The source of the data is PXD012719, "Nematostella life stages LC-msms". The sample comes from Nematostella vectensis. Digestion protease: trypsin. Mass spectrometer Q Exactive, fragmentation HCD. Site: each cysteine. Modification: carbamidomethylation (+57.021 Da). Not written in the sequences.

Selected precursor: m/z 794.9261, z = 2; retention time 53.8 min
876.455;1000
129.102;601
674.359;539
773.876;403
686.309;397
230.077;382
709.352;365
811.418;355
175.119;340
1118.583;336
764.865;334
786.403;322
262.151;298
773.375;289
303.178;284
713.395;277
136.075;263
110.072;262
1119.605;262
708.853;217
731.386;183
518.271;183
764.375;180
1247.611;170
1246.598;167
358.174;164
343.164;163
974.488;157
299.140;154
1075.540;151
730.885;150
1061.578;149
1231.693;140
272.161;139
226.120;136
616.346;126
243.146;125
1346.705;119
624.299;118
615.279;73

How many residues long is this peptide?
The peptide has 15 residues.

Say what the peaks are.
y1 (175.119); b2-NH3 (226.120); b2 (243.146); y3 (303.178); internal NDL (343.164); b3 (358.174); y12^2+ (616.346); b7 (713.395); y14^2+ (730.885); y14^2+ 13C (731.386); precursor-NH3^2+ (786.403); y8 (876.455); y10 (1061.578); y11 (1118.583); y12 (1231.693); y13 (1346.705)

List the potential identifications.
KNDLGGKPFSLEGAR [0.99]

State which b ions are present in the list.
b2, b3 and b7.